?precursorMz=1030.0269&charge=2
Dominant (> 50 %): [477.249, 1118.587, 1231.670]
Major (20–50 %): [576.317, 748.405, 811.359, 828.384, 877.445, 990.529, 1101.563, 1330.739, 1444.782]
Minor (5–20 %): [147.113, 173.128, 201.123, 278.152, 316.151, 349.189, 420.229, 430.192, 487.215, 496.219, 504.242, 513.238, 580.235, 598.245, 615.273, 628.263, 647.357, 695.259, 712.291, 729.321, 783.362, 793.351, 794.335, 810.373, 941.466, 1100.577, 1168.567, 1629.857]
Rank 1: SLDNGQNVIQLETAVGAAMK
Confidence: confident
Other possibilities: n/a
Modifications: none | Elemental formula: C86H147N25O31S | Theoretical neutral mass: 2058.0416 Da | Backbone bonds with an ion: 18 of 19 | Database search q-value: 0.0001 | Protein's organism: Psylliodes chrysocephalus | Precursor neutral mass: 2058.039 Da | Stretches of unproven order: S1-L2
Annotation:
- y12, 1231.670
- y11, 1118.587
- y5, 477.249
- y10, 990.529
- y9, 877.445
- y14, 1444.782
- y8, 748.405
- y6, 576.317
- b8-NH3, 811.359
- y13, 1330.739
- b8, 828.384
- y11-NH3, 1101.563
- y3, 349.189
- y7, 647.357
- b7-NH3, 712.291
- b8-H2O, 810.373
- b6-NH3, 598.245
- a2, 173.128
- b2, 201.123
- y2, 278.152
- b5, 487.215
- y1, 147.113
- y16, 1629.857
- b7, 729.321
- y4, 420.229
- y11-H2O, 1100.577
- b3, 316.151
- b4, 430.192
- b6, 615.273
- b9, 941.466

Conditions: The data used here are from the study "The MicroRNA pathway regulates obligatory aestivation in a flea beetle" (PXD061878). Sampled organism(s): Psylliodes chrysocephalus. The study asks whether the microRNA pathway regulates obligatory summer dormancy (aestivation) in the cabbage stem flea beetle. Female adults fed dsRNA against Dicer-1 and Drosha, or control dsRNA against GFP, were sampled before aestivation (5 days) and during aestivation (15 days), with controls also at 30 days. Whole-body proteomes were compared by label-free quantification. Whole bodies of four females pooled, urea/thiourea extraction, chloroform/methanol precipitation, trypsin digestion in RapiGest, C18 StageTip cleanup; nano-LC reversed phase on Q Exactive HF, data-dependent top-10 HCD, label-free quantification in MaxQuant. Conditions of this sample: material: whole body, adult females (pool of 4). The peptides come from proteins digested with trypsin. MS2 fragmentation method: HCD.